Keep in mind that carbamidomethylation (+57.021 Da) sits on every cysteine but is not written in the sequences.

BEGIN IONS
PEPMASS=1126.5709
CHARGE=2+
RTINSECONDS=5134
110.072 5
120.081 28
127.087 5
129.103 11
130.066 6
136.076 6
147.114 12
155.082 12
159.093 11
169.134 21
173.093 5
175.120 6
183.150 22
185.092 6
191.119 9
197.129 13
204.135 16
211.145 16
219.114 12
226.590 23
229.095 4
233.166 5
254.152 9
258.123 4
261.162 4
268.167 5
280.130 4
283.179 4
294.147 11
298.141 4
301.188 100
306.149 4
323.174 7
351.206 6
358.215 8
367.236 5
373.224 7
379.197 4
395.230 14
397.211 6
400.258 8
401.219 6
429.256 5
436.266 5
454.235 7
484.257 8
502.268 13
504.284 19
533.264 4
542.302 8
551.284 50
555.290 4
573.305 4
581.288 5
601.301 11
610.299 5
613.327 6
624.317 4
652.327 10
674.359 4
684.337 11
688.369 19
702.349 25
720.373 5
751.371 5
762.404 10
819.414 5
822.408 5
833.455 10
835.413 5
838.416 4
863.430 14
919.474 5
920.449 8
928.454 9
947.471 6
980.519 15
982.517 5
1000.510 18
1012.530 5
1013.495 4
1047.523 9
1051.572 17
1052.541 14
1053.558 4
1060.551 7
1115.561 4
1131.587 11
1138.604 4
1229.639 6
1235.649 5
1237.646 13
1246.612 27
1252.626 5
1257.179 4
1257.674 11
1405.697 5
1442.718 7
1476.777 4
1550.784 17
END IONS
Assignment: EAPVGFTPPQLDPNTPSPIFAG, probability 90%
Modified residues: none; Formula: C104H154N24O32; Matched intensity: 19%; Bond coverage: 9 of 21; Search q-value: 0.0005; Measured neutral mass: 2251.127 Da; Residues whose order the peaks leave open: E1-P3, P8-D12, P13-T15, P16-S17, P18-I19, F20-G22
Explained peaks: y3 at 294.147, y5 at 504.284, y7 at 688.369, y10 at 1000.510, y15 at 1550.784, b3 at 298.141, b4 at 397.211, b5 at 454.235, b6 at 601.301, b7 at 702.349, b12 at 1252.626, y6-H2O at 573.305, b3-H2O at 280.130, b4-H2O at 379.197, b7-H2O at 684.337, a2 at 173.093, immonium F at 120.081

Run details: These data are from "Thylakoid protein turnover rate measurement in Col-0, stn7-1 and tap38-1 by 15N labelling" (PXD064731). Organism(s): Arabidopsis thaliana. Experimental condition: strain: Col-0; genotype: wild type; treatment: 15N metabolic labelling. For digestion, trypsin was used. Spectra from Orbitrap Exploris 240, fragmentation method HCD.